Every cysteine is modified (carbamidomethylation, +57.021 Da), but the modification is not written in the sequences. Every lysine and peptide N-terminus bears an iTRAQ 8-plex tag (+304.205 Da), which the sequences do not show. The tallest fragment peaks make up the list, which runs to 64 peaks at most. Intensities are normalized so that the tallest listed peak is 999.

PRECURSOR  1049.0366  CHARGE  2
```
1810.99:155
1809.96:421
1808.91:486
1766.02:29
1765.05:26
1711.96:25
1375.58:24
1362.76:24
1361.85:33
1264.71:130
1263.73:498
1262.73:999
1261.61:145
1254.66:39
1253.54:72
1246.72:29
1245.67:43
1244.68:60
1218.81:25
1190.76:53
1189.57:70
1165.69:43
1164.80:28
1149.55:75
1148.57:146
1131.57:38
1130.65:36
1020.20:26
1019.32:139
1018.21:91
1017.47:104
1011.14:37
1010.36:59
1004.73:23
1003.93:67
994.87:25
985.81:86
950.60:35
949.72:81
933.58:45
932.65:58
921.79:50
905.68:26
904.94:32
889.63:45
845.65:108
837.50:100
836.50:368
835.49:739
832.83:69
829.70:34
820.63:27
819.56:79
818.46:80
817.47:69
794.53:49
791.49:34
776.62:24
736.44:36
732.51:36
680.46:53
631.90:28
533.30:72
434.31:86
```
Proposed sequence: EVFRLPTDVTACDNR, probability 0.99
Molecular formula: C82[13C]7H145N26[15N]O29S
Precursor error: -2.0 ppm
Intensity explained: 60%
Bond coverage: 8 of 14
Annotated peaks:
```
1810.99:155 [n/a]
1809.96:421 [b13+ isotope]
1808.91:486 [b13+]
1766.02:29 [n/a]
1765.05:26 [n/a]
1711.96:25 [n/a]
1375.58:24 [n/a]
1362.76:24 [b9+ isotope]
1361.85:33 [b9+]
1264.71:130 [n/a]
1263.73:498 [b8+ isotope]
1262.73:999 [b8+]
1261.61:145 [y11+]
1254.66:39 [n/a]
1253.54:72 [n/a]
1246.72:29 [n/a]
1245.67:43 [n/a]
1244.68:60 [n/a]
1218.81:25 [n/a]
1190.76:53 [n/a]
1189.57:70 [n/a]
1165.69:43 [n/a]
1164.80:28 [n/a]
1149.55:75 [y10+ isotope]
1148.57:146 [y10+]
1131.57:38 [y10-NH3+]
1130.65:36 [n/a]
1020.20:26 [n/a]
1019.32:139 [n/a]
1018.21:91 [n/a]
1017.47:104 [n/a]
1011.14:37 [n/a]
1010.36:59 [n/a]
1004.73:23 [n/a]
1003.93:67 [n/a]
994.87:25 [n/a]
985.81:86 [n/a]
950.60:35 [b5+ isotope]
949.72:81 [b5+]
933.58:45 [n/a]
932.65:58 [b5-NH3+]
921.79:50 [n/a]
905.68:26 [n/a]
904.94:32 [n/a]
889.63:45 [n/a]
845.65:108 [n/a]
837.50:100 [n/a]
836.50:368 [n/a]
835.49:739 [y7+]
832.83:69 [n/a]
829.70:34 [n/a]
820.63:27 [n/a]
819.56:79 [n/a]
818.46:80 [n/a]
817.47:69 [y7-H2O+]
794.53:49 [n/a]
791.49:34 [n/a]
776.62:24 [n/a]
736.44:36 [y6+]
732.51:36 [n/a]
680.46:53 [b3+]
631.90:28 [n/a]
533.30:72 [b2+]
434.31:86 [b1+]
```

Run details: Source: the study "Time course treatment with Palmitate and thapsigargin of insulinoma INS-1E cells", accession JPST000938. Biological source: Rattus rattus. Sample details: material: INS-1E insulinoma cells; strain: INS-1E. Digestion of the proteins employed trypsin. Acquired on LTQ Orbitrap Velos with CID. Fragments were measured at unit resolution, so match them within 0.5 m/z.